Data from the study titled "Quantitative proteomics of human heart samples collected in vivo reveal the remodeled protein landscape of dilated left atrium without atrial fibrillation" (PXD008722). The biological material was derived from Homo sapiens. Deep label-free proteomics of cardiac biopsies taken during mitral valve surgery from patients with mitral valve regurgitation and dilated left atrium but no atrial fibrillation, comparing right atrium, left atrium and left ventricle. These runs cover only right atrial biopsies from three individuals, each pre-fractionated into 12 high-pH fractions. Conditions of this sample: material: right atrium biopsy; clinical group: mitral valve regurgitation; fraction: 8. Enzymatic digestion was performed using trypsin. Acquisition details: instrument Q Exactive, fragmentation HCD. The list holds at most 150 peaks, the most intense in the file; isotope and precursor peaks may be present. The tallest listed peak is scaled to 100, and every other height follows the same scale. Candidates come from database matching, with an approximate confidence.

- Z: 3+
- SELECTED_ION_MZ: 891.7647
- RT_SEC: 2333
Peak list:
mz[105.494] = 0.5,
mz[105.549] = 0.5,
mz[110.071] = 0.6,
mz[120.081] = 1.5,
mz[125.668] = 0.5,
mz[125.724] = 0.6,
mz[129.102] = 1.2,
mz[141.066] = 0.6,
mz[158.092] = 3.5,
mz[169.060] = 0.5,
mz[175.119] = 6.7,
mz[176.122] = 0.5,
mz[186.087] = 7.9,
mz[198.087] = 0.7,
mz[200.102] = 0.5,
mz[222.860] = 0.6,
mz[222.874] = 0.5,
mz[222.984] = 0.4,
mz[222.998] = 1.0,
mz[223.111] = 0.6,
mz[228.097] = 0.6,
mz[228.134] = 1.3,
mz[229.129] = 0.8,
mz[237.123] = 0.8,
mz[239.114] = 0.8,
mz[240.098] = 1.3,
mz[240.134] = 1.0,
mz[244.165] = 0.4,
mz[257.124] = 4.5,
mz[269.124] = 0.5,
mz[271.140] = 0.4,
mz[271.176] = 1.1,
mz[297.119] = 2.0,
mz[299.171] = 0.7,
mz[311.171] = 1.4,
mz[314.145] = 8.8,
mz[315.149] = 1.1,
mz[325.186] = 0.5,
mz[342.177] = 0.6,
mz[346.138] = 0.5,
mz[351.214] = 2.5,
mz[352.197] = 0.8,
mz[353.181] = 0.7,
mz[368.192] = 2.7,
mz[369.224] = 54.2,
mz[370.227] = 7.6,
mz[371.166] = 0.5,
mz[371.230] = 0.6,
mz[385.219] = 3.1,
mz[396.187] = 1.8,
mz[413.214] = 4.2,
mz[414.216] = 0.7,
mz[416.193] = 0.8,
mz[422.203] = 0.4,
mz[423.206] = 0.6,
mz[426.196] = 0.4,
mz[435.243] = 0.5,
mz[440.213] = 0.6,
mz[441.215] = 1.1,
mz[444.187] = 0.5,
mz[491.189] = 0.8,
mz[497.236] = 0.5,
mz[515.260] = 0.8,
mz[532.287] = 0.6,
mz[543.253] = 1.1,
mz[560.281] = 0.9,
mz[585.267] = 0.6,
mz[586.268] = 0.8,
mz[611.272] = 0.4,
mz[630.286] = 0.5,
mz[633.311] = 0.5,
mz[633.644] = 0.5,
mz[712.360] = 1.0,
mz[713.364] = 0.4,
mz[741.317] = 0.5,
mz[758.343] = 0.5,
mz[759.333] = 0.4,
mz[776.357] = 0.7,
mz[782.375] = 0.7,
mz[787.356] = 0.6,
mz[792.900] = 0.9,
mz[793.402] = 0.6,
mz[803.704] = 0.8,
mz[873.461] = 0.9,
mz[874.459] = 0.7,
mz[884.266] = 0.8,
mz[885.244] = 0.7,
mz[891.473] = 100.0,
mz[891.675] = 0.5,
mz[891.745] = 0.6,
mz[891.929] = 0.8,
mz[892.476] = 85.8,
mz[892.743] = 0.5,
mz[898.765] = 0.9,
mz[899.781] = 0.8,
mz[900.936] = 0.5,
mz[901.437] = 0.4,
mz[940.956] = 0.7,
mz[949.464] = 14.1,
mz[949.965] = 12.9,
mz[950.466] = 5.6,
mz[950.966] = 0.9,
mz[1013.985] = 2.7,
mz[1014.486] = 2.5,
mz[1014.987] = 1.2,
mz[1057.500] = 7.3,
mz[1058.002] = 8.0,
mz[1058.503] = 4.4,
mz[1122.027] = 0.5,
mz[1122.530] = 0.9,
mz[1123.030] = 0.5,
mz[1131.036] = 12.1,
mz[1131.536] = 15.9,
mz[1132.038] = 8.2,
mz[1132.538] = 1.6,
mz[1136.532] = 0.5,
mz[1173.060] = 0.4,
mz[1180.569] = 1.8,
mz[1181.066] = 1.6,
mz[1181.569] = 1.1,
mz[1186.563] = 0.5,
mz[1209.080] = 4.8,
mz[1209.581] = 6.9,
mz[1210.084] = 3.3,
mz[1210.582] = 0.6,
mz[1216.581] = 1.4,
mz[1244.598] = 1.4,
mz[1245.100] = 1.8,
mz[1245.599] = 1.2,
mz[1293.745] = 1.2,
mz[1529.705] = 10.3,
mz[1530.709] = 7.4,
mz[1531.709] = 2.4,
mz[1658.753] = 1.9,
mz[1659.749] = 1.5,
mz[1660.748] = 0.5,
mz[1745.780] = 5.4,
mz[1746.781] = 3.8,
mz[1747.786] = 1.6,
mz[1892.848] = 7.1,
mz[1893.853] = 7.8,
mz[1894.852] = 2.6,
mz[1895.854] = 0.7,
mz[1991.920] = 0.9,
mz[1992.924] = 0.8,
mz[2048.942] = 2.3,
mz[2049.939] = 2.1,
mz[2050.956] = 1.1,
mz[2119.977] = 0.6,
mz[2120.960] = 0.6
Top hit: NAAGVFSEPSESTGAITARDEVDPPR - 90%
Molecular formula: C112H177N33O43
Calculated mass: 2672.2678 Da
Precursor error: +1.7 ppm
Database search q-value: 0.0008
Source protein: Titin (TTN, Q8WZ42)
Position in protein: 23444-23469
Organism: Homo sapiens
Measured neutral mass: 2672.272 Da
Interpreted peaks: y1 175.119, y3 369.224, y6 712.360, y15^2 792.900, y17^2 900.936, y18^2 949.464, y19^2 1013.985, y20^2 1057.500, y21^2 1131.036, y22^2 1180.569, y23^2 1209.080, y24^2 1244.598, b2 186.087, b3 257.124, b4 314.145, b5 413.214, b6 560.281, b8 776.357, y3-18 351.214, y3-17 352.197, y18-17^2 940.956, y21-18^2 1122.027, y21-17^2 1122.530, b2-17 169.060, b3-18 239.114, b3-17 240.098, b4-17 297.119, b5-17 396.187, b6-17 543.253, b7-17 630.286, b8-18 758.343, b8-17 759.333, a2 158.092, a3 229.129, a5 385.219, a6 532.287, int AAG 200.102, int AGV 228.134, int AAGV 299.171, imm(F) 120.081, y1 13C 176.122, b4 13C 315.149, y3 13C 370.227, y3 13C2 371.230, b5 13C 414.216, y6 13C 713.364, y15^2 13C 793.402, y17^2 13C 901.437, y18^2 13C 949.965, y18^2 13C2 950.466, y18^2 13C3 950.966, y19^2 13C 1014.486, y19^2 13C2 1014.987, y20^2 13C 1058.002, y20^2 13C2 1058.503, y21-17^2 13C 1123.030, y21^2 13C 1131.536, y21^2 13C2 1132.038, y21^2 13C3 1132.538, y22^2 13C 1181.066, y22^2 13C2 1181.569, y23^2 13C 1209.581, y23^2 13C2 1210.084, y23^2 13C3 1210.582, y24^2 13C 1245.100, y24^2 13C2 1245.599